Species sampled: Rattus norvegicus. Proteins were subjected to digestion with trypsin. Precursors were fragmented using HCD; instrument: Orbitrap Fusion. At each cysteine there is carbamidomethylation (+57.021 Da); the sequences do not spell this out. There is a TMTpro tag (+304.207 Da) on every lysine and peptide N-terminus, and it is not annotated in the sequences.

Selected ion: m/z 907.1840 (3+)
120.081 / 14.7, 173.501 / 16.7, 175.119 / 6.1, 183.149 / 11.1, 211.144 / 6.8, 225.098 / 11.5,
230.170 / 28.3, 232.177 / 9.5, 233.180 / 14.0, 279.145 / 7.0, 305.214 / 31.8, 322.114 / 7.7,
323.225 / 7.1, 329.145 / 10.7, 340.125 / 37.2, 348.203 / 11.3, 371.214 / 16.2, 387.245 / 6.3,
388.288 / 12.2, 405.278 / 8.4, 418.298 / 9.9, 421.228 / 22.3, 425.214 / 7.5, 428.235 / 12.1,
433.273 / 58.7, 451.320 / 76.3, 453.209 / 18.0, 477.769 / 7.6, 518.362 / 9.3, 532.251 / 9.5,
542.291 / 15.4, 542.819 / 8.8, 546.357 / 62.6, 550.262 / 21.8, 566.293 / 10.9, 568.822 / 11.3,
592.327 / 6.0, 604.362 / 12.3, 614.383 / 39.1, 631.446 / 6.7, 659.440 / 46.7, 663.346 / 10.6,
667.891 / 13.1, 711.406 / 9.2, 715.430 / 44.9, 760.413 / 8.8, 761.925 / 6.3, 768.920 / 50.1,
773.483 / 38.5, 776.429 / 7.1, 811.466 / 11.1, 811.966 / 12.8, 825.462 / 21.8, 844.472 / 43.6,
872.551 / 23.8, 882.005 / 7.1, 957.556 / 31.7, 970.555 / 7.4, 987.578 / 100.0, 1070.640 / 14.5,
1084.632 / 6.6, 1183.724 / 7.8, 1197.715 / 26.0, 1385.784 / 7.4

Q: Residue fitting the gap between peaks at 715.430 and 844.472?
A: The spacing comes out at 129.042. That corresponds to glutamate (E), residue mass 129.043.

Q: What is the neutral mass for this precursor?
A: Result 2718.530 Da; calc: (m/z − 1.00728) × 3.

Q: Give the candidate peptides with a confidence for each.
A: QLINVDPIHSDLLLETYK
Estimated confidence: high
Other candidates: nothing close

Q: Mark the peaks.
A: internal-PI-CO at 183.149, internal-PI at 211.144, internal-HS at 225.098, intact tag at 305.214, internal-HSD-H2O at 322.114, internal-NVD at 329.145, internal-HSD at 340.125, internal-PIH at 348.203, a1 at 405.278, b1 at 433.273, y1 at 451.320, internal-IHSD at 453.209, a2 at 518.362, b2 at 546.357, internal-PIHSD at 550.262, y2 at 614.383, a3 at 631.446, b3 at 659.440, internal-PIHSDL at 663.346, b9^2 at 667.891, b10^2 at 711.406, y3 at 715.430, b11-NH3^2 at 760.413, y10^2 at 761.925, b11^2 at 768.920, b4 at 773.483, b12^2 at 825.462, y4 at 844.472, b5 at 872.551, b13^2 at 882.005, y5 at 957.556, b6-NH3 at 970.555, b6 at 987.578, y6 at 1070.640, b7 at 1084.632, y7 at 1183.724, b8 at 1197.715, y9 at 1385.784

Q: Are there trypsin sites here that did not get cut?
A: None.